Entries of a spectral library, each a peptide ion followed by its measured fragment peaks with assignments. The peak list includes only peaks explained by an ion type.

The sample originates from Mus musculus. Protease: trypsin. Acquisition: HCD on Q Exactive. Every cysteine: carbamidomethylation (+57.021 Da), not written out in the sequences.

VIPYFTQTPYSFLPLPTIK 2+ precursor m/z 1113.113
#1 181.096, 349 [internal TP-H2O]
#2 185.164, 1382 [a2]
#3 199.107, 613 [internal TP]
#4 211.143, 478 [internal IP]
#5 212.102, 611 [internal TQ-H2O]
#6 213.159, 699 [b2]
#7 230.113, 551 [internal TQ]
#8 233.128, 5693 [internal PY-CO]
#9 249.122, 327 [internal FT]
#10 260.196, 764 [y2]
#11 261.123, 6850 [internal PY]
#12 294.180, 543 [internal LPT-H2O]
#13 311.137, 449 [internal YF]
#14 312.191, 488 [internal LPT]
#15 344.161, 310 [internal TPY-H2O]
#16 348.154, 358 [internal PYS]
#17 359.170, 467 [internal FTQ-H2O]
#18 361.243, 508 [y3]
#19 362.169, 358 [internal TPY]
#20 377.180, 377 [internal FTQ]
#21 408.191, 4199 [internal PYF]
#22 409.243, 443 [internal PLPT]
#23 440.284, 1132 [y4-H2O]
#24 458.296, 6313 [y4]
#25 478.228, 397 [internal FTQT]
#26 495.223, 606 [internal PYSF]
#27 509.239, 1732 [internal PYFT]
#28 522.329, 441 [internal PLPTI]
#29 571.380, 382 [y5]
#30 608.308, 1110 [internal PYSFL]
#31 637.296, 1755 [internal PYFTQ]
#32 650.423, 360 [y6-H2O]
#33 668.432, 8359 [y6]
#34 705.359, 625 [internal PYSFLP]
#35 738.342, 1560 [internal PYFTQT]
#36 781.516, 1542 [y7]
#37 928.583, 762 [y8]
#38 932.477, 660 [b8-H2O]
#39 998.031, 444 [y17-H2O²⁺]
#40 1015.616, 944 [y9]
#41 1047.546, 319 [b9]
#42 1178.688, 354 [y10]
#43 1275.734, 9999 [y11]
#44 1376.781, 4314 [y12]
#45 1487.806, 705 [y13-NH3]
#46 1504.837, 817 [y13]
#47 1605.890, 2281 [y14]
#48 1752.963, 1288 [y15]
#49 2013.084, 447 [y17]
How sure: very high

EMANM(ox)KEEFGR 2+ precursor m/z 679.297
#1 102.055, 1136 [a1]
#2 104.053, 684 [imm(M)]
#3 158.092, 1314 [y1-NH3]
#4 175.118, 2445 [y1]
#5 186.087, 2384 [internal AN]
#6 215.113, 872 [y2-NH3]
#7 232.139, 2362 [y2]
#8 233.094, 8033 [a2]
#9 243.079, 1651 [b2-H2O]
#10 261.089, 3829 [b2]
#11 276.137, 761 [internal M(ox)K]
#12 314.115, 1313 [b3-H2O]
#13 332.125, 924 [b3]
#14 333.121, 498 [internal ANM(ox)]
#15 362.179, 630 [y3-NH3]
#16 379.208, 5816 [y3]
#17 383.196, 582 [y6²⁺]
#18 424.715, 802 [y7-CH4SO²⁺]
#19 428.158, 1867 [b4-H2O]
#20 446.170, 477 [b4]
#21 456.713, 1659 [y7²⁺]
#22 481.737, 1614 [y8-CH4SO²⁺]
#23 482.237, 1737 [y8-CH4SO²⁺+i]
#24 508.251, 6332 [y4]
#25 513.735, 1583 [y8²⁺]
#26 517.255, 4029 [y9-CH4SO²⁺]
#27 549.255, 2678 [y9²⁺]
#28 575.193, 1252 [b5-H2O]
#29 582.773, 1706 [y10-CH4SO²⁺]
#30 614.777, 874 [y10²⁺]
#31 615.275, 1183 [y10²⁺+i]
#32 619.284, 670 [y5-H2O]
#33 637.292, 9999 [y5]
#34 647.297, 5998 [p-CH4SO²⁺]
#35 670.292, 3552 [p-H2O²⁺]
#36 670.791, 3568 [p-H2O²⁺+i]
#37 765.386, 7459 [y6]
#38 848.425, 4793 [y7-CH4SO]
#39 912.421, 1051 [y7]
#40 962.468, 3289 [y8-CH4SO]
#41 1009.438, 614 [y8-NH3]
#42 1026.464, 1144 [y8]
#43 1033.502, 4175 [y9-CH4SO]
#44 1097.497, 1600 [y9]
How sure: very high